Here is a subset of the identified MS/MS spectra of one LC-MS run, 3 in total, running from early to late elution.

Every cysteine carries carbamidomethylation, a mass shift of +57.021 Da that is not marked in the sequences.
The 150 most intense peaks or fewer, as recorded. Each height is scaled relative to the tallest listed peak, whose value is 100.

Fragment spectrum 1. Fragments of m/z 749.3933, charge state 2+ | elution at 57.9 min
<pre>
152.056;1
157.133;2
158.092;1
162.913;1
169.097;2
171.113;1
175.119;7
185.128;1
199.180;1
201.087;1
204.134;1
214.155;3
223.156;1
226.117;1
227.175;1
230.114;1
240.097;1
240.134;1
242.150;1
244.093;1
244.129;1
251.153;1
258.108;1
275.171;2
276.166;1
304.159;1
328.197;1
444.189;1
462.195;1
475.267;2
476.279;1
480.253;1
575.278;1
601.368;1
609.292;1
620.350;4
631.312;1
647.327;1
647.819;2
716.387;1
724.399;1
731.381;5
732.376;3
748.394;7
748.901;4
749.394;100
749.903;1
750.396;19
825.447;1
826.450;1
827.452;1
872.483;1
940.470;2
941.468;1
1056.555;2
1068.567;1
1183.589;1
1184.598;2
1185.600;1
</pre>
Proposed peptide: ALQDKDTTFTVTR picked at isotope +2 (prob. 99%)
Identified fragments: 175.119 y1, 276.166 y2, 476.279 y4, 724.399 y6, 825.447 y7, 940.470 y8, 1068.567 y9, 1183.589 y10, 185.128 b2, 158.092 y1-NH3, 647.327 y11-H2O²⁺, 647.819 y11-NH3²⁺, 157.133 a2, 748.394 prec²⁺, 748.901 prec²⁺ isotope, 826.450 y7 isotope, 827.452 y7 2nd isotope, 941.468 y8 isotope, 1184.598 y10 isotope, 1185.600 y10 2nd isotope

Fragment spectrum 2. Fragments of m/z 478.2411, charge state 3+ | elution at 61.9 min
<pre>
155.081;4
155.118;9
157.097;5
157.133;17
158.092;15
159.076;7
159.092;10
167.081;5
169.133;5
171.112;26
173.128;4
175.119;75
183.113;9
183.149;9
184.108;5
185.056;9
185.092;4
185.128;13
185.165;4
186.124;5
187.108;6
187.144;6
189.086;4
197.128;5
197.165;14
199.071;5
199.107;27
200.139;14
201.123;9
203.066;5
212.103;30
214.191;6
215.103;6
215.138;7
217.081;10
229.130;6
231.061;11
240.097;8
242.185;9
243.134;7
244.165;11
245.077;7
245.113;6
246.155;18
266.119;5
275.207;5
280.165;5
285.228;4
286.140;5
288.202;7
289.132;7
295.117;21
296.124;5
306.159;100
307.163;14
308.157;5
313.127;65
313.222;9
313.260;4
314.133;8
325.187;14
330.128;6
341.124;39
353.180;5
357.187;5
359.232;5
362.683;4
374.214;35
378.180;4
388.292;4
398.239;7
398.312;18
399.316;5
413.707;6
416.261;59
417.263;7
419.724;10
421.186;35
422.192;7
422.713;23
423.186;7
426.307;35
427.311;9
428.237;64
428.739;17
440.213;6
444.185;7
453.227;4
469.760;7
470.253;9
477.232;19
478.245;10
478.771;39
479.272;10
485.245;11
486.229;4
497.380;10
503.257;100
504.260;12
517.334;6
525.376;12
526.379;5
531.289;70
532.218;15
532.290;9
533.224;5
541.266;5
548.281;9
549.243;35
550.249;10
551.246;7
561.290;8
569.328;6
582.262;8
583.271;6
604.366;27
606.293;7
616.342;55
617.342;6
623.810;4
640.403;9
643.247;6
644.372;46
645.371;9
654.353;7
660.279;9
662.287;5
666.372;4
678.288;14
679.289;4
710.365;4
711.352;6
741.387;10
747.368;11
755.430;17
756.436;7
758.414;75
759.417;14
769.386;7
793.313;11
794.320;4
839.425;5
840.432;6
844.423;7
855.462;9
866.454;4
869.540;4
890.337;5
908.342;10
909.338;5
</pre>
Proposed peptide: KIAIVDDEQDMR (prob. 99%)
Identified fragments: 175.119 y1, 306.159 y2, 421.186 y3, 549.243 y4, 678.288 y5, 793.313 y6, 908.342 y7, 242.185 b2, 313.222 b3, 426.307 b4, 525.376 b5, 640.403 b6, 755.430 b7, 158.092 y1-NH3, 289.132 y2-NH3, 532.218 y4-NH3, 266.119 y4-H2O²⁺, 660.279 y5-H2O, 890.337 y7-H2O, 866.454 b8-H2O, 214.191 a2, 285.228 a3, 398.312 a4, 497.380 a5, 330.128 VDD internal, 307.163 y2 isotope, 399.316 a4 isotope, 422.192 y3 isotope, 427.311 b4 isotope, 526.379 b5 isotope, 533.224 y4-NH3 isotope, 550.249 y4 isotope, 679.289 y5 isotope, 756.436 b7 isotope, 794.320 y6 isotope, 909.338 y7 isotope

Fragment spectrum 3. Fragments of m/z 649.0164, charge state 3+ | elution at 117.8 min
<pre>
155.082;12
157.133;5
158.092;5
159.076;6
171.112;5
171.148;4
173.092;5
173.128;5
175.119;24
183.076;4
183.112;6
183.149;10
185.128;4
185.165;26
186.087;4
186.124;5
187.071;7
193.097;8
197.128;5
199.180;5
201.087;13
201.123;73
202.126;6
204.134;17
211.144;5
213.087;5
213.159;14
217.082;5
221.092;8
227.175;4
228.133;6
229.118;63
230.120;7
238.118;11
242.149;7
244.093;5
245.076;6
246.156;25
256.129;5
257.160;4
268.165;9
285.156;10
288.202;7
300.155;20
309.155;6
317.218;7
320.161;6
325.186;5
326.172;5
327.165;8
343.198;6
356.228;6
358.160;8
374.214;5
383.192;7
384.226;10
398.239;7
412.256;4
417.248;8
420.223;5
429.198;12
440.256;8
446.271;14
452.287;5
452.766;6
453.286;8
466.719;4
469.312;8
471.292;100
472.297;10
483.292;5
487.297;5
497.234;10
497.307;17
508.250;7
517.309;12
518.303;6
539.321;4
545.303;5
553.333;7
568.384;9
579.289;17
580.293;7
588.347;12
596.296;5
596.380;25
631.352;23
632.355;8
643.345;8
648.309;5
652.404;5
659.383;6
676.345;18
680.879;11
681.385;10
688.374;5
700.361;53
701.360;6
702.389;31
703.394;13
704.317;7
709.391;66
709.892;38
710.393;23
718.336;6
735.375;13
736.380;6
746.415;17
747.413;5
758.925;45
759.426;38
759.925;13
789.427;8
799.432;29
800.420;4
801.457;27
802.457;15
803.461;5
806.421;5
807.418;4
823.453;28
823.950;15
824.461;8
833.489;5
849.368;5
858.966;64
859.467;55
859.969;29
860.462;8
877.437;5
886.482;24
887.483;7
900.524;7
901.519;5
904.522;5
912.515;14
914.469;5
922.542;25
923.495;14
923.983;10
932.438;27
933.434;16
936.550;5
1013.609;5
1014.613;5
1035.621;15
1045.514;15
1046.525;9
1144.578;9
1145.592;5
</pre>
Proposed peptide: VEAEVGPIDIVVANAGITR and a sodium ion in place of a proton (+21.982 Da), position not fixed by the fragments (prob. 90%)
Identified fragments: 175.119 y1, 446.271 y4, 517.309 y5, 631.352 y6, 702.389 y7, 801.457 y8, 900.524 y9, 1013.609 y10, 680.879 y13²⁺, 709.391 y14²⁺, 758.925 y15²⁺, 823.453 y16²⁺, 858.966 y17²⁺, 923.495 y18²⁺, 229.118 b2, 300.155 b3, 429.198 b4, 932.438 b9, 1045.514 b10, 1144.578 b11, 158.092 y1-NH3, 186.124 y3-H2O²⁺, 201.123 a2, 643.345 prec-NH3³⁺, 155.082 GP internal, 171.112 VA internal, 173.092 EA-CO internal, 183.076 EA-H2O internal, 183.149 PI-CO internal, 185.165 IV-CO internal, 186.087 AN internal, 201.087 EA internal, 211.144 PI internal, 213.159 IV internal, 242.149 AGI internal, 268.165 GPI internal, 285.156 VAN internal, 343.198 AGIT internal, 383.192 EVGP internal, 384.226 VVAN internal, 202.126 a2 isotope, 230.120 b2 isotope, 632.355 y6 isotope, 681.385 y13²⁺ isotope, 703.394 y7 isotope, 709.892 y14²⁺ isotope, 710.393 y14²⁺ 2nd isotope, 759.426 y15²⁺ isotope, 759.925 y15²⁺ 2nd isotope, 802.457 y8 isotope, 803.461 y8 2nd isotope, 823.950 y16²⁺ isotope, 859.467 y17²⁺ isotope, 859.969 y17²⁺ 2nd isotope, 901.519 y9 isotope, 933.434 b9 isotope, 1014.613 y10 isotope, 1046.525 b10 isotope

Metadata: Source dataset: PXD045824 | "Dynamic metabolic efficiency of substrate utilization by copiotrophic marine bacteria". Species listed for the study: Alteromonas macleodii and Ruegeria pomeroyi DSS-3. For digestion, trypsin was used. MS used: Orbitrap Fusion.